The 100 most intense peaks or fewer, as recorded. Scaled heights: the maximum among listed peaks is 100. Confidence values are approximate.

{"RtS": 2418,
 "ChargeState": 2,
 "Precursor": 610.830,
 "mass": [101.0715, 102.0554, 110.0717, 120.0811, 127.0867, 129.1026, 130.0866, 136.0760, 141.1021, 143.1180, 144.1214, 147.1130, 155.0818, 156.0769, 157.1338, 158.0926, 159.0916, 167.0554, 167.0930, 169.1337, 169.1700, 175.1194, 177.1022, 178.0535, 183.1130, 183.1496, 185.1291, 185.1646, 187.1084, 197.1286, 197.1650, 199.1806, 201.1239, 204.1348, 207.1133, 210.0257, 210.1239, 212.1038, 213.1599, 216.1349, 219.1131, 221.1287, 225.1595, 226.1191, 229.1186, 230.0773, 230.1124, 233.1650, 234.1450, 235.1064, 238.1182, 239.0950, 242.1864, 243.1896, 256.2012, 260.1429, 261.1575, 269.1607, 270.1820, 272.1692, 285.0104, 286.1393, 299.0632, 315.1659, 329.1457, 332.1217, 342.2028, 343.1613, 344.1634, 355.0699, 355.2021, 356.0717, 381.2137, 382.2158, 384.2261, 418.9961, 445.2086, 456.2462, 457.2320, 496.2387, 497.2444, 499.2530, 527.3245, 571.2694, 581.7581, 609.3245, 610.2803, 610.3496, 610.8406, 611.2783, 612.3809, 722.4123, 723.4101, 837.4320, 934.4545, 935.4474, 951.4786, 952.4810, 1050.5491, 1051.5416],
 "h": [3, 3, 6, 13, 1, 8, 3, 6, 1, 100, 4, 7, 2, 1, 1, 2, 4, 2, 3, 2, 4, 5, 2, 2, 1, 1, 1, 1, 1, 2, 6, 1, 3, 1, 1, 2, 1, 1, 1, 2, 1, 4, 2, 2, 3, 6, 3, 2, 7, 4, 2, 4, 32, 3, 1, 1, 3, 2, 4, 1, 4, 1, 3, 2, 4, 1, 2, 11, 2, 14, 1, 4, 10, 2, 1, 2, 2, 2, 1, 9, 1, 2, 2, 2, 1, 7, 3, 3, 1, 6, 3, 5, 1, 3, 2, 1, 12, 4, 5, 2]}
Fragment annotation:
147.1130	y1 +K
234.1450	y2 +S
381.2137	y3 +F
496.2387	y4 +D
722.4123	y6 +IL
837.4320	y7 +D
951.4786	y8 +N
1050.5491	y9 +V
270.1820	b2 +(+57.02)-IV
384.2261	b3 +N
499.2530	b4 +D
129.1026	y1-H2O
130.0866	y1-NH3
216.1349	y2-H2O
934.4545	y8-NH3
143.1180	a1
242.1864	a2
201.1239	internal-DI-CO
207.1133	internal-FS-CO
229.1186	internal-DI
230.0773	internal-ND
235.1064	internal-FS
329.1457	internal-VND
342.2028	internal-DIL
343.1613	internal-NDI
456.2462	internal-NDIL
457.2320	internal-DILD
120.0811	immonium F
144.1214	a1 13C
243.1896	a2 13C
344.1634	internal-NDI 13C
382.2158	y3 13C
497.2444	y4 13C
723.4101	y6 13C
952.4810	y8 13C
First choice: (+57.02)-IVNDILDFSK
Assignment confidence: about even, 45%
Also possible: (+57.02)-LVNDILDFSK - about even, 45%
I/L variants: identical fragment masses.
Observed mass: 1219.645 Da

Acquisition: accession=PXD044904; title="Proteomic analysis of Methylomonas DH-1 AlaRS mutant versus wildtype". Sample organism: Methylomonas sp. Experimental condition: strain: DH-1; material: cells; medium: nitrate mineral salts medium with 20% methane. Digestion enzyme: trypsin. Acquisition: HCD on Q Exactive Plus.